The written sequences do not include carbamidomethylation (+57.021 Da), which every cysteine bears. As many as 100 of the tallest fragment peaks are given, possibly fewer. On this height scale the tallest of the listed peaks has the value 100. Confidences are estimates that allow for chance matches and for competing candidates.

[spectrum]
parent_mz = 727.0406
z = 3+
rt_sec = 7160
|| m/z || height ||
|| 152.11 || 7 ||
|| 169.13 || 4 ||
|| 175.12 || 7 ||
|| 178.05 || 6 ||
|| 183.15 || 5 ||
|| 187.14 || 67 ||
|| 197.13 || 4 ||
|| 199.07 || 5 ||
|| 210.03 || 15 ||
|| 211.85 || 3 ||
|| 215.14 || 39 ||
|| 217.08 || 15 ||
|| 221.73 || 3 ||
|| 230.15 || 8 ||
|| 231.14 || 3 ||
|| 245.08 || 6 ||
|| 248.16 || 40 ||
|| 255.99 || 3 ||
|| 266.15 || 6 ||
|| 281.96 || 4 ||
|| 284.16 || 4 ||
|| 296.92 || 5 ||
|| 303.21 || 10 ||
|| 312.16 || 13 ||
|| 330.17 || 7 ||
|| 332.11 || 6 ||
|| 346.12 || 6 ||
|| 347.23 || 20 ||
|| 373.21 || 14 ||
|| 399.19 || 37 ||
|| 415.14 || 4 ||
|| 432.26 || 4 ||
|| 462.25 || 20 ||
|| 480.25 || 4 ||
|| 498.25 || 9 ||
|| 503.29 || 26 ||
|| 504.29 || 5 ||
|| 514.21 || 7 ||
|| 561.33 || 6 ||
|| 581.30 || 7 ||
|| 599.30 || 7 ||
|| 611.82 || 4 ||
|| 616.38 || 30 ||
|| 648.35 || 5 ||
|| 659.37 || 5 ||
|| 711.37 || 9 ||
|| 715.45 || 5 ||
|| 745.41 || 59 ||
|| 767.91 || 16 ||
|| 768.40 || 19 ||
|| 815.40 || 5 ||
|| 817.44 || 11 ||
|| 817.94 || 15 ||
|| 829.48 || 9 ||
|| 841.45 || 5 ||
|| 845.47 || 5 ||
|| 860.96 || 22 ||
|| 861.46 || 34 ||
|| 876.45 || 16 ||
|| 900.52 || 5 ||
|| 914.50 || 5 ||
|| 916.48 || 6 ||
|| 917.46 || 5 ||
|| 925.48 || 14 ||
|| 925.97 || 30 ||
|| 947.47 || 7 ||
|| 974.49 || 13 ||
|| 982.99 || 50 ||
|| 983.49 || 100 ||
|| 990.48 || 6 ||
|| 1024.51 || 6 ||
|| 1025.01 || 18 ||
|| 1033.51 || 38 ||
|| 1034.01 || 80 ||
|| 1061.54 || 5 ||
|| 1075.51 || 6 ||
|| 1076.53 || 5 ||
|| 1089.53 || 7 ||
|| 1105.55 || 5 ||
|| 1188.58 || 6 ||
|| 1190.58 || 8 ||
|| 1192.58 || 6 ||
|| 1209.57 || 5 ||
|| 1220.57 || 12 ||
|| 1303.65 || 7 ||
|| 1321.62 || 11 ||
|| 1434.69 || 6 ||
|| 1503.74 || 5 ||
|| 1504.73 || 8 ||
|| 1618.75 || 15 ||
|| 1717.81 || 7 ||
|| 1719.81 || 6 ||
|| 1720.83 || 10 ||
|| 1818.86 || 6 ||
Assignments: 187.14: a2 | 197.13: b2-H2O | 199.07: int. TD-H2O | 215.14: b2 | 217.08: int. TD | 230.15: y2-H2O | 245.08: int. DE | 248.16: y2 | 266.15: int. PSV-H2O | 284.16: int. PSV | 312.16: b3-H2O | 330.17: b3 | 332.11: int. DES | 346.12: int. TDE | 347.23: y3 | 373.21: y7^2 | 399.19: int. PSVD | 462.25: y4 | 498.25: int. PSVDV | 561.33: y5 | 599.30: int. PSVDVT | 648.35: y6 | 711.37: y12^2 | 745.41: y7 | 767.91: y13^2 | 817.44: y14^2 | 817.94: y14^2 13C | 860.96: y15^2 | 861.46: y15^2 13C | 876.45: y8 | 916.48: y16-H2O^2 | 925.48: y16^2 | 925.97: y16^2 13C | 982.99: y17^2 | 983.49: y17^2 13C | 990.48: y9 | 1024.51: y18-H2O^2 | 1033.51: y18^2 | 1034.01: y18^2 13C | 1303.65: b11 | 1434.69: b12
Assignment: ITDESVIRQFNMPSVDVTK
Assignment confidence: 0.99
Modifications: none
Monoisotopic mass: 2178.0991 Da
Bonds covered: 15 of 18
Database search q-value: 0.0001
Order not shown by the fragments: R8-F10, T18-K19
Probable second peptide in the scan: FPTAHAFLTRPYSTESSKGPIDGASLANVIAEKR, charge 5, m/z 727.18; its peaks: 175.12: y1 | 303.21: y2 | 432.26: y3 | 503.29: y4 | 616.38: y5 | 715.45: y6 | 900.52: y8

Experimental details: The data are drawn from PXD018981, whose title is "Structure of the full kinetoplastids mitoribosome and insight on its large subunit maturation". The study covers Leishmania tarentolae and Trypanosoma cruzi cruzi. Cryo-EM study of mitoribosomes purified from the kinetoplastid parasites Leishmania tarentolae and Trypanosoma cruzi. Proteomics of the purified mitoribosome samples identifies their protein composition. The two species are analysed separately, without a treatment comparison. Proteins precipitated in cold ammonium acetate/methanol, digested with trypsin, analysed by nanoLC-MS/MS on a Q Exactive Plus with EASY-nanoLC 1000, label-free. The peptides result from digestion with trypsin.